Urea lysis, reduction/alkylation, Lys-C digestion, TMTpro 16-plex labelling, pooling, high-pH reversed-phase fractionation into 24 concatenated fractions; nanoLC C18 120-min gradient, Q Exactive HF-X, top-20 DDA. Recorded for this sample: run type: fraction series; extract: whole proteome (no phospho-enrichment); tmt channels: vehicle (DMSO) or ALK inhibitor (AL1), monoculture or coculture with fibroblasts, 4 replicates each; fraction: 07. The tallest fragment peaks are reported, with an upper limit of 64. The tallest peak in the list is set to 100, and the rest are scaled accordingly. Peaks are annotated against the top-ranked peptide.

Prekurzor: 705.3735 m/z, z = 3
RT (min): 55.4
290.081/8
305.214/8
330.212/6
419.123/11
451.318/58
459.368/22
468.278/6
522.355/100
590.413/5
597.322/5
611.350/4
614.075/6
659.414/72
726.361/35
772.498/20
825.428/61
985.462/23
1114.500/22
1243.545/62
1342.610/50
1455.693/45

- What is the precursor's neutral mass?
  2113.099 Da, the result of (m/z minus 1.00728) times 3.

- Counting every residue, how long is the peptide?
  The peptide is 12 residues long.

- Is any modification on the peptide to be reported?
  Yes, it is modified: a TMTpro tag on the N-terminus, carbamidomethylation on C5 and a TMTpro tag on K12.

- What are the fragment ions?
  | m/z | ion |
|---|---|
| 522.355 | y_2 |
| 659.414 | y_3 |
| 1243.545 | b_7 |
| 825.428 | b_4 |
| 451.318 | y_1 |
| 1342.610 | b_8 |
| 1455.693 | b_9 |
| 726.361 | b_3 |
| 985.462 | b_5 |
| 1114.500 | b_6 |
| 772.498 | y_4 |
| 419.123 | internal C(cam)EE |
| 305.214 | intact tag |
| 290.081 | internal C(cam)E |
| 468.278 | b_1 |
| 330.212 | y_3^2 |
| 597.322 | b_2 |

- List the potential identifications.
  (tmtpro)-YEEVC(cam)EEVLHAK(tmtpro), high

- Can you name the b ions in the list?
  b1, b2, b3, b4, b5, b6, b7, b8 and b9.

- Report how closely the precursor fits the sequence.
  The error is -1.1 ppm, given a calculated m/z of 705.3743.